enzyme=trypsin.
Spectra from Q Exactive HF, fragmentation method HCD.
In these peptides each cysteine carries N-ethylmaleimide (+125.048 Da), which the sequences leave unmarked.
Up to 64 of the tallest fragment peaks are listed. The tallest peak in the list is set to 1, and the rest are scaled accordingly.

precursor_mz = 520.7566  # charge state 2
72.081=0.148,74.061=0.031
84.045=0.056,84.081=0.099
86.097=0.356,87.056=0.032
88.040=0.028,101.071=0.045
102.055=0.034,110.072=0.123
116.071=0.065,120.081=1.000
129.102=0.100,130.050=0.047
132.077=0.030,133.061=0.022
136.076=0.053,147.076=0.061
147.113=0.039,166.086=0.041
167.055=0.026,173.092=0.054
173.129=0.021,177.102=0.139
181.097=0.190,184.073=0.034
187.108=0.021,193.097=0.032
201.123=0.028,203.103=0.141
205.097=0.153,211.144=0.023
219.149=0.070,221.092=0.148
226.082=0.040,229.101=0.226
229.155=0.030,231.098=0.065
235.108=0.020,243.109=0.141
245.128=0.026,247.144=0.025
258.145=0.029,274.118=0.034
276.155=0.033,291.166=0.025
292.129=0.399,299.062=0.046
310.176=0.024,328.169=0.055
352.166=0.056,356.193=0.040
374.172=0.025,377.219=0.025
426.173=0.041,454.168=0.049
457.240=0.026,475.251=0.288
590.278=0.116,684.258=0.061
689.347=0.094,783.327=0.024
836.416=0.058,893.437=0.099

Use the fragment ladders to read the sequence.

Given a precursor m/z of 520.7566 and a charge of 2+, the neutral mass equals 1039.499 Da.

Reading from the C-terminal end, the y series starts at water plus a proton (19.018):
y1 147.113: +128.095 = K
y3 291.166: +144.053 = a gap, perhaps G + S
y5 475.251: +184.085 = a gap, perhaps P + S
y6 590.278: +115.027 = D
y7 689.347: +99.069 = V
y8 836.416: +147.069 = F
y9 893.437: +57.021 = G
From the final y ion to the whole peptide (MH+): 147.07 = F

b series (read from the N-terminus; start 1.007, a proton):
b2 205.097: +204.090 = a gap, perhaps F + G
b3 352.166: +147.069 = F

Combined: FGFVD[184.085][144.053]K. These steps give only the mass of each gap.

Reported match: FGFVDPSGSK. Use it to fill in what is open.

Gap 184.085 -> PS (184.085)
Gap 144.053 -> GS (144.053)
Peptide mass: 1039.497 Da (calculated).

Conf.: very strong
Fragment annotation:
72.081: V immonium
84.081: K-NH3 immonium
88.040: D immonium
120.081: F immonium
129.102: y1-H2O
147.113: y1
177.102: a2
205.097: b2
291.166: y3
352.166: b3
457.240: y5-H2O
475.251: y5
590.278: y6
689.347: y7
836.416: y8
893.437: y9